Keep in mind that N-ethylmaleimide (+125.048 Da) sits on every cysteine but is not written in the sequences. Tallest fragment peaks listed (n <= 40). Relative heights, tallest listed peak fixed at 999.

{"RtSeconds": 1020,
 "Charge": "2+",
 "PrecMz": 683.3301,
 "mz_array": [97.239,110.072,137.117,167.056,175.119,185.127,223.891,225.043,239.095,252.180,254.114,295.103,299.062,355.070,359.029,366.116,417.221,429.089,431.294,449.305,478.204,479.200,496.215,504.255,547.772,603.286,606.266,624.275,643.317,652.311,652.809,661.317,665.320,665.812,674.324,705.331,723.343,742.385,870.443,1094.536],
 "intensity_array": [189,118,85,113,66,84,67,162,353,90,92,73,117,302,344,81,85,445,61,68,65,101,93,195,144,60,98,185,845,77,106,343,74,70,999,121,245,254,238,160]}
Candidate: [+42.0106]-TQSHQVPEQNR, probability 85%
Modified residues: acetylation on the N-terminus
Calculated mass: 1364.6433 Da
Error: +1.7 ppm
Matched intensity: 54%
Protein match: Heat shock protein 75 kDa, mitochondrial (Trap1, A1Z6L9)
Protein positions: 611-621
Taxon: Drosophila melanogaster
Neutral mass: 1364.646 Da
Residues whose order the peaks leave open: T1-Q2, P7-E8, Q9-N10
Peak assignments: 110.072 is imm H | 175.119 is y1 | 254.114 is b2-H2O | 417.221 is y3 | 478.204 is b4-H2O | 496.215 is b4 | 504.255 is y8++ | 547.772 is y9++ | 603.286 is y10-NH3++ | 606.266 is b5-H2O | 624.275 is b5 | 643.317 is y5 | 674.324 is prec-H2O++ | 705.331 is b6-H2O | 723.343 is b6 | 742.385 is y6 | 870.443 is y7 | 1094.536 is y9

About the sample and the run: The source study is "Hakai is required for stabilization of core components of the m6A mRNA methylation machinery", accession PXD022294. The sample is from Drosophila melanogaster. Sample details: strain: S2R+; material: cells; silac mix: Hakai knockdown (heavy) vs lacZ control knockdown (light), forward. Proteins were proteolysed with trypsin. Instrument: Q Exactive Plus (fragmentation by HCD).